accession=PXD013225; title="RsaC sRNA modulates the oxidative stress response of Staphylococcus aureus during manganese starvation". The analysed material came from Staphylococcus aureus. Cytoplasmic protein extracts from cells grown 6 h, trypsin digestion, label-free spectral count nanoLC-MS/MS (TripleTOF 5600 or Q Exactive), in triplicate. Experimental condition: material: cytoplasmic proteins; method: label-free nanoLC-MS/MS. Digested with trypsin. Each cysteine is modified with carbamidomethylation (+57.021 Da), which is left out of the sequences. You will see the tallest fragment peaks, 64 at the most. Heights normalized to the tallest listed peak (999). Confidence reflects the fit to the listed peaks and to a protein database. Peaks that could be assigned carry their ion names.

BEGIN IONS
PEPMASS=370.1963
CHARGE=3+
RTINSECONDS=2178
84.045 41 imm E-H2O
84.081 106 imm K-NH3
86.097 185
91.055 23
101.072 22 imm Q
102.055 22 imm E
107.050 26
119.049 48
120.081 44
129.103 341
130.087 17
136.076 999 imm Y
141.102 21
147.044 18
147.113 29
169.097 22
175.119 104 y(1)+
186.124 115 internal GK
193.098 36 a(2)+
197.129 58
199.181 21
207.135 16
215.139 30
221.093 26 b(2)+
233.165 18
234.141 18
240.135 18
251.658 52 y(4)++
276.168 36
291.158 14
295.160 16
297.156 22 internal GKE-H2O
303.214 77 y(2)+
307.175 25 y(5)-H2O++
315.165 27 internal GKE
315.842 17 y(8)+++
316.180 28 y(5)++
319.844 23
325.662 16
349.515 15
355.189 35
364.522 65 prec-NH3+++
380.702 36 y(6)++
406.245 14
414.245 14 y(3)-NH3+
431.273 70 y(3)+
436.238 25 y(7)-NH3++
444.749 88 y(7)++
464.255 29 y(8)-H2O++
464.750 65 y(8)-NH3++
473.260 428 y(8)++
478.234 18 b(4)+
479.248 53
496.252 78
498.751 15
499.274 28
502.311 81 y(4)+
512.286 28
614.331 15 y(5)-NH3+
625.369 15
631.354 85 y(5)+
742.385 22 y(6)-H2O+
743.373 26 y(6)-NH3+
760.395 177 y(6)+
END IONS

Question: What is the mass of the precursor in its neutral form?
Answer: It is 1107.567 Da, since (m/z − 1.00728) × 3 gives that value.

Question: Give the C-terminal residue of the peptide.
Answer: R, arginine.

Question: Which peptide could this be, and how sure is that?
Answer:
  YGKEEAQKR | 99%